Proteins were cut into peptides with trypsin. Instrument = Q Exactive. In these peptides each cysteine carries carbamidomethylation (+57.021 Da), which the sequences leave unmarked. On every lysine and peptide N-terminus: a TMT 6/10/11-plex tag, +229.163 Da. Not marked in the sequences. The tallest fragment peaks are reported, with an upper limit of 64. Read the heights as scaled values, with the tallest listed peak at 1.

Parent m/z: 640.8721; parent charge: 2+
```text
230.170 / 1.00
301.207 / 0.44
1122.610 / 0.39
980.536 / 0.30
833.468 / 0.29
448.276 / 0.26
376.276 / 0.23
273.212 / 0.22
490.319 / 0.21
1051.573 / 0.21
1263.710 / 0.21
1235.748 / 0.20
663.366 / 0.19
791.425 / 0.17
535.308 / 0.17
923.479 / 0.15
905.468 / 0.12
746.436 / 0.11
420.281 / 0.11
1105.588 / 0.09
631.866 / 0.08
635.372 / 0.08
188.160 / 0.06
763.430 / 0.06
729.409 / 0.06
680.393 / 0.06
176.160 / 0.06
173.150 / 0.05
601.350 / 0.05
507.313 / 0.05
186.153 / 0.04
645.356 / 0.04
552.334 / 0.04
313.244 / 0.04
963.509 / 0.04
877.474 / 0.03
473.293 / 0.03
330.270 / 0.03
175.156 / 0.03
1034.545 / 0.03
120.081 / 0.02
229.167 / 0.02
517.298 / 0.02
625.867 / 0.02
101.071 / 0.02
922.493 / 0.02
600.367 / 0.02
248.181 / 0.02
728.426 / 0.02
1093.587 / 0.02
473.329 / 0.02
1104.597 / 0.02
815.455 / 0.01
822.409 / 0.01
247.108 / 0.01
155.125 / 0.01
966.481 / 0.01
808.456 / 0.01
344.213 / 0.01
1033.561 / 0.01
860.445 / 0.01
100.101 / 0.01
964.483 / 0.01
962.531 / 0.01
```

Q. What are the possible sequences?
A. AFSQQNK
Conf.: 99%

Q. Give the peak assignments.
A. 376.276 [y1 +K]; 490.319 [y2 +N]; 746.436 [y4 +QQ]; 833.468 [y5 +S]; 980.536 [y6 +F]; 301.207 [b1 +A]; 448.276 [b2 +F]; 535.308 [b3 +S]; 663.366 [b4 +Q]; 791.425 [b5 +Q]; 905.468 [b6 +N]; 473.293 [y2-NH3]; 600.367 [y3-H2O]; 601.350 [y3-NH3]; 728.426 [y4-H2O]; 729.409 [y4-NH3]; 815.455 [y5-H2O]; 962.531 [y6-H2O]; 963.509 [y6-NH3]; 517.298 [b3-H2O]; 645.356 [b4-H2O]; 273.212 [a1]; 420.281 [a2]; 507.313 [a3]; 635.372 [a4]; 763.430 [a5]; 877.474 [a6]; 631.866 [prec-H2O 2+]; 101.071 [immonium Q]; 120.081 [immonium F]; 230.170 [cleaved tag]

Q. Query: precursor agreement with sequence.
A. theoretical_mz=640.8718; error=+0.5 ppm.